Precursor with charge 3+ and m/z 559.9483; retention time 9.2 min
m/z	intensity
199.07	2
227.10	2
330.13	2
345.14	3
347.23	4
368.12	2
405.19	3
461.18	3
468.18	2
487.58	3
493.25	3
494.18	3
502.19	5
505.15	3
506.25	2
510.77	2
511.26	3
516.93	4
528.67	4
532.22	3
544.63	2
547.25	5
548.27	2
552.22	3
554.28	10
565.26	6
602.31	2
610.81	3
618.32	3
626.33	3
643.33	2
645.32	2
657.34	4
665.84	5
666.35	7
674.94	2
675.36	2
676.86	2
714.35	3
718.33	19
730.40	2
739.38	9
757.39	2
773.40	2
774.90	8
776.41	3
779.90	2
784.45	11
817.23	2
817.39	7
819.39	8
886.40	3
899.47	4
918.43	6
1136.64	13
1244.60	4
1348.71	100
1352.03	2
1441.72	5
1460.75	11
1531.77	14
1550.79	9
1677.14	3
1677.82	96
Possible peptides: {"(+42.01)-SAEPDHSKPKPDLSK": "firm"}
Modifications: acetylation on the N-terminus | Molecular formula: C72H116N20O26 | Explained intensity: 43% | Species: Periconia digitata | Precursor neutral mass: 1676.823 Da | Stretches of unproven order: H6-K8, P9-D12, L13-S14
Peak assignments: 347.23 is y3 | 784.45 is y7 | 1136.64 is y10 | 626.33 is y11^2 | 1348.71 is y12 | 739.38 is y13^2 | 774.90 is y14^2 | 330.13 is b3 | 1531.77 is b14 | 665.84 is y12-H2O^2 | 666.35 is y12-NH3^2 | 1460.75 is y13-NH3 | 714.35 is b13-NH3^2 | 554.28 is parent-NH3^3

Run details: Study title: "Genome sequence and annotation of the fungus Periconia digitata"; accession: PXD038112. Taxon: Periconia digitata. Sample conditions: strain: Y3 (CNCM I-4278); material: mycelium. Digest: trypsin. Data were collected on timsTOF Pro.